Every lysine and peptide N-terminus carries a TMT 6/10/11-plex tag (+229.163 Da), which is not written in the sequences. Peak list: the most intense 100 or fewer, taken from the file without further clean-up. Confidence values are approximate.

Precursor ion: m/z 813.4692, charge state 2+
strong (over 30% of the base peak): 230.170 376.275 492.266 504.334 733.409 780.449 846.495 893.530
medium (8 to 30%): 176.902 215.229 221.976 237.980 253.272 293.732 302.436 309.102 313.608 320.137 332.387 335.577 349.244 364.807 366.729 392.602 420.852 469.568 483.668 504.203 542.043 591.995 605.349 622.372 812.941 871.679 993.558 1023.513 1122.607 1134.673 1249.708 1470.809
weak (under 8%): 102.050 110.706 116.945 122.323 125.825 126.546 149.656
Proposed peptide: FDLQLFEQK
Conf.: firm
PTMs: only the fixed ones
Molecular formula: C71[13C]8H122N14[15N]2O20
Precursor error: +0.5 ppm
Intensity explained: 61%
Bonds covered: 8 of 8
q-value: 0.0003
From protein: Intersectin 2 (ITSN2, A0A8C0RYE9)
Residues: 1706-1714
Neutral mass: 1624.924 Da
Annotation:
  230.170 cleaved tag
  349.244 a1
  376.275 y1
  492.266 b2
  504.334 y2
  605.349 b3
  733.409 b4
  780.449 y4
  846.495 b5
  893.530 y5
  993.558 b6
  1122.607 b7
  1134.673 y7
  1249.708 y8

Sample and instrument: Derived from Canis lupus familiaris. Sample details: strain: MDCK-II. The digesting enzyme was trypsin. The peptides were measured on Orbitrap Fusion Lumos.